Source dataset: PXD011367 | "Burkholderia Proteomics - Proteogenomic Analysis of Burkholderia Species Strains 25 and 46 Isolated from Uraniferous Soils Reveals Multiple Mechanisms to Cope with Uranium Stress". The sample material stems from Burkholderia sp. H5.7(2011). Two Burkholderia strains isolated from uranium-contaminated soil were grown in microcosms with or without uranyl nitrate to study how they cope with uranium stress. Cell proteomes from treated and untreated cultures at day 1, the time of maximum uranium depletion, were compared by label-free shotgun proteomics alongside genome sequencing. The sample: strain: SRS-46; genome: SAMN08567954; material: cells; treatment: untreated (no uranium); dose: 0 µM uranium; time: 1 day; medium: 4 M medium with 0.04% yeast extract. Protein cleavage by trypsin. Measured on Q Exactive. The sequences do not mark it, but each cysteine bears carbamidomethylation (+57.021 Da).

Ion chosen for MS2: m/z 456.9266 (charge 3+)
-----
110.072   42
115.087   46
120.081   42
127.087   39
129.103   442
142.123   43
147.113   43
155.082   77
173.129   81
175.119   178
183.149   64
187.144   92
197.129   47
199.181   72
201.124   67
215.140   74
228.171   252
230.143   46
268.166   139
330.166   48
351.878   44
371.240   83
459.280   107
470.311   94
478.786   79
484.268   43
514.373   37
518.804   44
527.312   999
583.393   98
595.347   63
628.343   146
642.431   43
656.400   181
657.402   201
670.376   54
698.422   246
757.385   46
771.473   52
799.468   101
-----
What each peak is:
* 175.119 = y1
* 459.280 = y4
* 230.143 = y4 2+
* 478.786 = y9 2+
* 527.312 = y10 2+
* 351.878 = y10 3+
* 628.343 = y12 2+
* 201.124 = b2
* 518.804 = y10-NH3 2+
* 173.129 = a2
* 268.166 = internal-PGL
* 595.347 = internal-PGLVLD
Top hit: LSDPGLVLDGARR
Estimated probability: 50%
Other possibilities: ISDPGLVLDGARR (confidence 50%)
Neutral mass: 1367.758 Da